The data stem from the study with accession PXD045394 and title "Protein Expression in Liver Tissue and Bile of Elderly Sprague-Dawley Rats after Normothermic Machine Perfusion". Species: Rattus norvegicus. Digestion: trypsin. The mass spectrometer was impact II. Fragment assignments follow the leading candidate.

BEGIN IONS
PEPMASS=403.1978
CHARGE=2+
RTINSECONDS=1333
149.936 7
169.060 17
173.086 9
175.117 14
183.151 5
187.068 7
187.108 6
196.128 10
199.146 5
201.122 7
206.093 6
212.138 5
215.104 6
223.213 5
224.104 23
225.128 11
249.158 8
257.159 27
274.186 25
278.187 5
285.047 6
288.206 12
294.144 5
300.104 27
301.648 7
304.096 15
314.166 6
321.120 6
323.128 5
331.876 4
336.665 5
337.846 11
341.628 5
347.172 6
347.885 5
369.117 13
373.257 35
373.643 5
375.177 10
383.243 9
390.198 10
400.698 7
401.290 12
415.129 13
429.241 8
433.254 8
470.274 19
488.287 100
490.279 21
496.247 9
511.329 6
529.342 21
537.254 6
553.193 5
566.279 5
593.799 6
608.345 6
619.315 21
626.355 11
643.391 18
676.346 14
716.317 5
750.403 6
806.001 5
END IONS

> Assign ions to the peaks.
175.117 [y1 +R]; 274.186 [y2 +V]; 373.257 [y3 +V]; 488.287 [y4 +D]; 619.315 [y5 +M]; 676.346 [y6 +G]; 187.068 [b2 +EG]; 257.159 [y2-NH3]; 470.274 [y4-H2O]; 301.648 [y5-NH3 2+]; 169.060 [b2-H2O]; 300.104 [b3-H2O]; 415.129 [b4-H2O]; 187.108 [internal DV-CO]; 215.104 [internal DV]; 304.096 [internal GMD]

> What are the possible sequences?
EGMDVVR
ID confidence: almost certain
Other possibilities: n/a

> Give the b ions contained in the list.
b2.

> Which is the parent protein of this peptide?
Peptidyl-prolyl cis-trans isomerase B (Ppib, P24368), residues 174 to 180.